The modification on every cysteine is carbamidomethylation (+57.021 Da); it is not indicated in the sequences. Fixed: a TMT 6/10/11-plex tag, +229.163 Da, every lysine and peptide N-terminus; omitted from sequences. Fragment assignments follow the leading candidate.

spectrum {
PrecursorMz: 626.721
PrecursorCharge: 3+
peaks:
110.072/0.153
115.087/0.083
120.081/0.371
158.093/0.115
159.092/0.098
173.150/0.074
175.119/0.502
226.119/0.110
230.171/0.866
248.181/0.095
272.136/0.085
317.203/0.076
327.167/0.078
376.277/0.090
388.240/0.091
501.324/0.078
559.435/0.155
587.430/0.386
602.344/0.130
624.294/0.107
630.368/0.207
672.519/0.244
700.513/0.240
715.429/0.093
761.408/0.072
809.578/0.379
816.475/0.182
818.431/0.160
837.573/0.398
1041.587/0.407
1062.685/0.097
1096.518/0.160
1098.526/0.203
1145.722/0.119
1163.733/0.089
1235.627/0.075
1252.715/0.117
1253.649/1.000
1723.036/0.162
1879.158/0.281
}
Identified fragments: 110.072: Imm-H, 158.093: y1-NH3, 159.092: Imm-W, 175.119: y1, 226.119: internal PQ, 230.171: tag ion, 327.167: internal PQT, 559.435: a1, 587.430: b1, 602.344: y5, 672.519: a2, 700.513: b2, 715.429: y6, 809.578: a3, 816.475: y7, 837.573: b3, 1041.587: y9, 1062.685: b5, 1145.722: b6-H2O, 1163.733: b6
Matches:
1) KIHPQTIIAGWR (confident, 99%)
Intensity explained: 57%; Bond coverage: 7 of 11; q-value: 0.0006; From protein: T-complex protein 1 subunit beta (CCT2, P78371); Residues whose order the peaks leave open: P4-Q5, I8-W11

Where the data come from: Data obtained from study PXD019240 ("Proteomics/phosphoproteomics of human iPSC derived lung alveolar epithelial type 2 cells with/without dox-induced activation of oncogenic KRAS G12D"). Species: Homo sapiens. Conditions of this sample: strain: iPSC line with NKX2-1 GFP and SFTPC tdTomato reporters; material: iPSC-derived alveolar epithelial type 2 cells; genotype: doxycycline-inducible KRAS G12D in AAVS1; extract: whole proteome; tmt mix: doxycycline vs vehicle. The protease here was trypsin. Data were collected on Q Exactive HF-X. Fragment peaks have been charge-reduced to 1+ wherever their charge could be determined.